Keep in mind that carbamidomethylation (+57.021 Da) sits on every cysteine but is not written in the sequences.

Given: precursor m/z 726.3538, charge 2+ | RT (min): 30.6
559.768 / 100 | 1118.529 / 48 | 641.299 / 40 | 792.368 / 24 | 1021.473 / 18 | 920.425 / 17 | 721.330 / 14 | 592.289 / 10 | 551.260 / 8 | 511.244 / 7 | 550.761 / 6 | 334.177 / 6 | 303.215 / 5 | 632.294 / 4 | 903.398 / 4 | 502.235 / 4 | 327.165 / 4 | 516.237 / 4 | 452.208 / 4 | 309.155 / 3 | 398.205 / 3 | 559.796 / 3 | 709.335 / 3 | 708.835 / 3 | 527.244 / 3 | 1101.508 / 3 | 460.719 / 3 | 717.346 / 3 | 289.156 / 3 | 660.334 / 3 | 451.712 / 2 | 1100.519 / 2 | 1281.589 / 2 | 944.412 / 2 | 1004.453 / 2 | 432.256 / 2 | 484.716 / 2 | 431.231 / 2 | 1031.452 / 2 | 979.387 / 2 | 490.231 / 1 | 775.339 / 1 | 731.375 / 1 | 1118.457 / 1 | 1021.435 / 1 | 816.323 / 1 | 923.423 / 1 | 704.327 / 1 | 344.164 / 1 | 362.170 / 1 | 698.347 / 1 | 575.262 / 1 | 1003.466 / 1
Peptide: GLYPTQAECEKR
How sure: 0.50
Other contenders: GIYPTQAECEKR 0.50
Leucine and isoleucine cannot be told apart here.
Precursor neutral mass: 1450.693 Da
Fragment annotation for the leading candidate: 303.215 = y2, 309.155 = PTQ-H2O internal, 327.165 = PTQ internal, 334.177 = b3, 344.164 = YPT-H2O internal, 362.170 = YPT internal, 398.205 = PTQA internal, 431.231 = b4, 432.256 = y3, 451.712 = y7-H2O²⁺, 452.208 = y7-NH3²⁺, 460.719 = y7²⁺, 490.231 = YPTQ internal, 502.235 = y8-H2O²⁺, 511.244 = y8²⁺, 527.244 = PTQAE internal, 550.761 = y9-H2O²⁺, 551.260 = y9-NH3²⁺, 559.768 = y9²⁺, 575.262 = y4-NH3, 592.289 = y4, 632.294 = y10-H2O²⁺, 641.299 = y10²⁺, 660.334 = b6, 717.346 = parent-H2O²⁺, 721.330 = y5, 731.375 = b7, 775.339 = y6-NH3, 792.368 = y6, 903.398 = y7-NH3, 920.425 = y7, 1003.466 = y8-H2O, 1004.453 = y8-NH3, 1021.473 = y8, 1100.519 = y9-H2O, 1101.508 = y9-NH3, 1118.529 = y9, 1281.589 = y10

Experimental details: The origin of the sample is Adineta vaga. Sample details: material: whole animal soluble protein extract. Enzyme used for proteolysis: trypsin. Measured on timsTOF Pro.